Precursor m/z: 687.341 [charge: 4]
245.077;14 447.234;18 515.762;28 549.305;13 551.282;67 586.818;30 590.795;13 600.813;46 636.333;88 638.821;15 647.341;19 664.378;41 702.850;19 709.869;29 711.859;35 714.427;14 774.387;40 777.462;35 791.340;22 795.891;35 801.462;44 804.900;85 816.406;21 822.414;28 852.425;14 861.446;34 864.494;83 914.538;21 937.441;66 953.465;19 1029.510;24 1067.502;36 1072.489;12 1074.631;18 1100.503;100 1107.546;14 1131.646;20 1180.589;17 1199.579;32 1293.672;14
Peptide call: LELVHHGPM(ox)AVAFEVYDDFLHYK
Match confidence: 90%
Backbone bonds with an ion: 10 of 22 | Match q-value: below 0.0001 | Protein: Dipeptidyl peptidase 1 (CTSC, P53634) | Residues: 362-384 | Neutral mass: 2745.335 Da | Residues whose order the peaks leave open: L1-M9, D18-L20, H21-K23
Assignments: 447.234: y3, 515.762: b9^2, 551.282: b10^2, 600.813: b11^2, 636.333: b12^2, 709.869: b13^2, 774.387: b14^2, 822.414: y6, 937.441: y7, 1100.503: y8, 1199.579: y9

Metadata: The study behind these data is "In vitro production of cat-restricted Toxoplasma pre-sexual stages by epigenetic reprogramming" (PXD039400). Species listed for the study: Homo sapiens and Toxoplasma gondii RH. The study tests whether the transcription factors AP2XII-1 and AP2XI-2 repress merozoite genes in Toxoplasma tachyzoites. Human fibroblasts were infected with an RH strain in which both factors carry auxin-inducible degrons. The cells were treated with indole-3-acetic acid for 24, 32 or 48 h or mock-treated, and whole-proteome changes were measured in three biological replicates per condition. Conditions of this sample: strain: RH AP2XII-1 mAID / AP2XI-2 mAID; material: infected human foreskin fibroblast cells; genotype: AP2XII-1 and AP2XI-2 conditional double knockdown (auxin-inducible degron); treatment: indole-3-acetic acid (AP2 depletion); time: 48 h; medium: DMEM with 10% fetal bovine serum. Enzyme used for proteolysis: trypsin. Acquisition instrument: Q Exactive HF.